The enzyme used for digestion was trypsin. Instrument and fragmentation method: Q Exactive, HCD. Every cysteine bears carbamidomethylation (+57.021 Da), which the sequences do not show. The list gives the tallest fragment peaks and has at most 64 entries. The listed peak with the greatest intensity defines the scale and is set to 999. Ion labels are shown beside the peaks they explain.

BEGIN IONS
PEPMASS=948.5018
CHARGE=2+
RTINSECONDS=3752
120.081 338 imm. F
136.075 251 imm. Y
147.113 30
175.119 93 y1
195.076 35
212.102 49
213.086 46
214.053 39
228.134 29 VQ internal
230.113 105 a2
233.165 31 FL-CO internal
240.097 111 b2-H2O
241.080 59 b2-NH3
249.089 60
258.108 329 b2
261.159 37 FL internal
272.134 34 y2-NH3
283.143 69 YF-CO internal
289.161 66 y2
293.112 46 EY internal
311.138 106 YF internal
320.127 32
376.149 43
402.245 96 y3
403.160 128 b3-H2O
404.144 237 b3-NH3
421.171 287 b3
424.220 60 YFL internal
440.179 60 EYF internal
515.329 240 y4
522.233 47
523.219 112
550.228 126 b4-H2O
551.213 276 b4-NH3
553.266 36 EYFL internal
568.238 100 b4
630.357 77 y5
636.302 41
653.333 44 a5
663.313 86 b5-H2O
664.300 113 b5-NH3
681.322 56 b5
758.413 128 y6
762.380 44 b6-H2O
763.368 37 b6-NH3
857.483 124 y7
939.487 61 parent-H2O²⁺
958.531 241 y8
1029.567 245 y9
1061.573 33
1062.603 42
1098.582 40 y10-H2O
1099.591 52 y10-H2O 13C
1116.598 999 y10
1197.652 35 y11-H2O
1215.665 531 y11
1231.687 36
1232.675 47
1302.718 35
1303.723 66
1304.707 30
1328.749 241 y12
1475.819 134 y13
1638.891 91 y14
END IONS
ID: QEYFLVSATVQDILNR
P(correct): 0.99
Molecular formula: C85H134N22O27 | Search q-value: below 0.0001 | Precursor neutral mass: 1894.989 Da | Order not fixed by the main ion series: Q1-E2